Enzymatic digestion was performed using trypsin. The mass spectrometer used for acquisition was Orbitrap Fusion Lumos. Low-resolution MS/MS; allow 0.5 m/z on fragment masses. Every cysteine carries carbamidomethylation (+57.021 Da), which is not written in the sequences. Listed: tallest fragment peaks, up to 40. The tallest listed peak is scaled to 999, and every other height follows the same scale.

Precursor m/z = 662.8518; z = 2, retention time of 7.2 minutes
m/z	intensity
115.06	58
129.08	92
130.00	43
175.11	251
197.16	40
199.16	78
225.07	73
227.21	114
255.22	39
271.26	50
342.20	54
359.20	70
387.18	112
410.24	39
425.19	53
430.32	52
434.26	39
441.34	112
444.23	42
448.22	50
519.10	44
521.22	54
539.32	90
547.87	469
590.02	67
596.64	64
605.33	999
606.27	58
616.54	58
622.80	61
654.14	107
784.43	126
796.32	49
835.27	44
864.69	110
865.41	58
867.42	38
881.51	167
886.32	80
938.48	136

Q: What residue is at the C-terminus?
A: R, arginine.

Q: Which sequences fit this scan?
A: DDRGPPASVAALR [0.99]

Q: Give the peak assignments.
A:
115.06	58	unassigned
129.08	92	unassigned
130.00	43	unassigned
175.11	251	y1
197.16	40	unassigned
199.16	78	unassigned
225.07	73	unassigned
227.21	114	unassigned
255.22	39	unassigned
271.26	50	y2-NH3
342.20	54	y3-NH3
359.20	70	unassigned
387.18	112	b3
410.24	39	unassigned
425.19	53	unassigned
430.32	52	y4
434.26	39	unassigned
441.34	112	y9++
444.23	42	b4
448.22	50	unassigned
519.10	44	unassigned
521.22	54	unassigned
539.32	90	y11-H2O++ or y11-NH3++
547.87	469	y11++
590.02	67	unassigned
596.64	64	unassigned
605.33	999	y12++
606.27	58	unassigned
616.54	58	unassigned
622.80	61	unassigned
654.14	107	parent-H2O++
784.43	126	y8
796.32	49	b8
835.27	44	unassigned
864.69	110	unassigned
865.41	58	unassigned
867.42	38	a9
881.51	167	y9
886.32	80	unassigned
938.48	136	y10

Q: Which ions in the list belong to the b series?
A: b3, b4 and b8.

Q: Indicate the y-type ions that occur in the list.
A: y1, y4, y8, y9, y10, y11 and y12.

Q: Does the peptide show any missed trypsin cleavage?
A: The missed-cleavage count is 1, with no cut after R3.

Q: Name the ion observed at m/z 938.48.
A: m/z 938.48 is labelled y10, which refers to the last 10 residues (GPPASVAALR), charge 1+.